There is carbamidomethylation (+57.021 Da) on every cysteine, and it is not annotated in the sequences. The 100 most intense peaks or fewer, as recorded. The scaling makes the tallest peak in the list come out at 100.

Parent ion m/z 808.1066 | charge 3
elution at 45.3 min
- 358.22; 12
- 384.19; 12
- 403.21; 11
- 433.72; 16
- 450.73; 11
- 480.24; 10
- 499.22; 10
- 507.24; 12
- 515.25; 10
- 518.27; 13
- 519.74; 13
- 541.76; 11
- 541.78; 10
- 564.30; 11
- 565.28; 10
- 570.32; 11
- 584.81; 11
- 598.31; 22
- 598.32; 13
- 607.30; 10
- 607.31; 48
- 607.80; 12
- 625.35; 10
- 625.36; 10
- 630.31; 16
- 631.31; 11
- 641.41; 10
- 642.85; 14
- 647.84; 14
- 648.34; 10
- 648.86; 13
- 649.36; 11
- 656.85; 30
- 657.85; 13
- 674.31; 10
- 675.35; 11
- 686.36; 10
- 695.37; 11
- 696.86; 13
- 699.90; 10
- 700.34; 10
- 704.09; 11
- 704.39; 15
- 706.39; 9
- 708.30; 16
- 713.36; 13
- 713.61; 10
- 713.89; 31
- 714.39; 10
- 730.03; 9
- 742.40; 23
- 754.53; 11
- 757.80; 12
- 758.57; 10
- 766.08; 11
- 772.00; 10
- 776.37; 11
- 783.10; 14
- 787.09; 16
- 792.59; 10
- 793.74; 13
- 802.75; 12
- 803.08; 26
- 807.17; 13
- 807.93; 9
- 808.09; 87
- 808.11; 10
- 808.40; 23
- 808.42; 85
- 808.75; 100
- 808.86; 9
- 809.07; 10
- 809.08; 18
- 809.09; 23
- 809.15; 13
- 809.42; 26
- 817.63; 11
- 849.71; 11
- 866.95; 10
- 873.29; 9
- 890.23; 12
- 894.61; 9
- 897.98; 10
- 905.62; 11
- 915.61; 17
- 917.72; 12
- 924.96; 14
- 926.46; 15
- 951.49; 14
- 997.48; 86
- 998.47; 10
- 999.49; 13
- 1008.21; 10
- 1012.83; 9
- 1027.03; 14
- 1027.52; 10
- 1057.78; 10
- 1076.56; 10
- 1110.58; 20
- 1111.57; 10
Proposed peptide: ELKNGRLAM[Oxidation]IAVLGFYFQHAK (confidence 90%)
Formula: C112H176N30O28S
Precursor error: -0.5 ppm
Share of listed intensity explained: 15%
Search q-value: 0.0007
From protein: Chloroplast light-harvesting complex I protein (Lhca9, A8HPE0)
Order taken from the database: E1-A11, G14-Y16, F17-K21
Ion assignments:
  607.31 b(11)²⁺
  630.31 y(5)
  656.85 b(12)²⁺
  713.89 b(13)²⁺
  997.48 y(8)
  998.47 y(8) M+1
  1110.58 y(9)
  1111.57 y(9) M+1

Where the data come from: Sample source (organism): Euglena gracilis. Recorded for this sample: strain: NIES-48; material: cells; treatment: aerobic; medium: nitrogen-free modified Cramer-Myers medium pH 3.5; extract: K-epsilon-GG ubiquitin remnant peptide enrichment; method: timsTOF HT, 60 min gradient, DDA. Cleavage enzyme: trypsin. Fragment masses are of low resolution, good to about 0.5 m/z.